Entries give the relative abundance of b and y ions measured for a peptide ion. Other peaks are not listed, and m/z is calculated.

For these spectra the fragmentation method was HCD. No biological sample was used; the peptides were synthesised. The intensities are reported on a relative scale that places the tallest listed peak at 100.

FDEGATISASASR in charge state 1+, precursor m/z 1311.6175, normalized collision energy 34
175.119/22 "y1",
262.151/5 "y2",
263.103/4 "b2",
333.188/4 "y3",
392.145/4 "b3",
420.220/6 "y4",
449.167/4 "b4",
491.257/6 "y5",
520.204/5 "b5",
578.289/7 "y6",
621.251/7 "b6",
691.373/5 "y7",
734.336/3 "b7",
792.421/3 "y8",
821.368/2 "b8",
863.458/2 "y9",
920.480/33 "y10",
1049.522/100 "y11",
1164.549/3 "y12"

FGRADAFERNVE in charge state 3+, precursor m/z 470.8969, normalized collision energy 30
148.060/29 "y1",
205.097/1 "b2",
216.621/1 "b4++",
247.129/3 "y2",
259.140/1 "y4++",
274.135/5 "b5++",
323.661/1 "y5++",
397.196/1 "y6++",
432.235/2 "b4",
447.709/1 "b8++",
517.273/13 "y4",
525.759/16 "b9++",
547.262/23 "b5",
582.781/100 "b10++",
603.797/1 "y10++",
618.299/75 "b6",
632.307/40 "y11++",
632.315/40 "b11++",
646.315/32 "y5",
793.384/6 "y6",
864.421/2 "y7",
894.410/1 "b8"

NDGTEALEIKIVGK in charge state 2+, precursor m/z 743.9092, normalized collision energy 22
147.113/8 "y1",
204.134/48 "y2",
230.077/22 "b2",
287.099/7 "b3",
303.203/29 "y3",
388.146/21 "b4",
416.287/16 "y4",
517.189/11 "b5",
544.382/19 "y5",
550.340/3 "y10++",
588.226/11 "b6",
592.812/3 "b11++",
600.864/9 "y11++",
629.374/100 "y12++",
657.466/21 "y6",
686.888/20 "y13++",
701.310/9 "b7",
786.508/36 "y7",
830.353/10 "b8",
899.592/32 "y8",
943.437/10 "b9",
970.630/31 "y9",
1071.532/6 "b10",
1099.672/28 "y10",
1184.616/16 "b11",
1200.720/6 "y11",
1257.741/11 "y12",
1283.684/28 "b12",
1340.706/5 "b13"

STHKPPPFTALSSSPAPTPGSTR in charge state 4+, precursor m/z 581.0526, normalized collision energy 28
175.119/5 "y1",
259.140/30 "y5++",
326.146/7 "b3",
358.190/59 "y7++",
420.220/11 "y4",
442.235/19 "y9++",
446.737/5 "b8++",
454.241/16 "b4",
497.261/8 "b9++",
517.273/100 "y5",
532.780/29 "b10++",
568.630/4 "b17+++",
572.783/13 "y12++",
589.322/32 "b11++",
618.321/12 "y6",
629.325/4 "y13++",
632.838/20 "b12++",
676.354/11 "b13++",
715.368/95 "y15++",
715.373/95 "y7",
716.364/31 "b22+++",
719.870/32 "b14++",
786.410/13 "y8",
803.915/24 "b16++",
883.463/8 "y9"